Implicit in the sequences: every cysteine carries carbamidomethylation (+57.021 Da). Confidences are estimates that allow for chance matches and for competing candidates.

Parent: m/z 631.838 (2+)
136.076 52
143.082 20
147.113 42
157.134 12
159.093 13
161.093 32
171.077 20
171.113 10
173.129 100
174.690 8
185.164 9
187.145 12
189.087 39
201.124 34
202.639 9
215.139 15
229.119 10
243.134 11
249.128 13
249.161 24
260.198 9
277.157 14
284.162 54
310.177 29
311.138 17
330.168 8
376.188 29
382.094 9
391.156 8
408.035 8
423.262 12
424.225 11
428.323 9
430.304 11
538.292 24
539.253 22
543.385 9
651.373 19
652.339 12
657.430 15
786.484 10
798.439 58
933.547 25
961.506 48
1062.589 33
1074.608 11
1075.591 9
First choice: STLYFIDIYK (very high)
Bonds covered: 8 of 9
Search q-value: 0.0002
Stretches of unproven order: S1-T2
Fragment ions:
136.08	imm. Y
147.11	y1
161.09	a2
171.08	b2-H2O
187.15	int TL-CO
189.09	b2
201.12	int ID-CO
215.14	int TL
229.12	int ID
249.16	int LY-CO
277.16	int LY
284.16	b3-H2O
310.18	y2
311.14	int YF
376.19	int FID
423.26	y3
424.23	int LYF
538.29	y4
539.25	int YFID
651.37	y5
798.44	y6
961.51	y7

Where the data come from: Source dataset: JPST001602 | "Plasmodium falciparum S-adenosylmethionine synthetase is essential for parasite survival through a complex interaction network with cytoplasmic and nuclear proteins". Recorded for this sample: organism: Plasmodium falciparum; strain: NF54; extract: streptavidin pull-down of biotinylated proteins; method: nanoLC-MS/MS Orbitrap Exploris 480 DDA positive mode. The enzyme used for digestion was trypsin. Precursor fragmentation: HCD.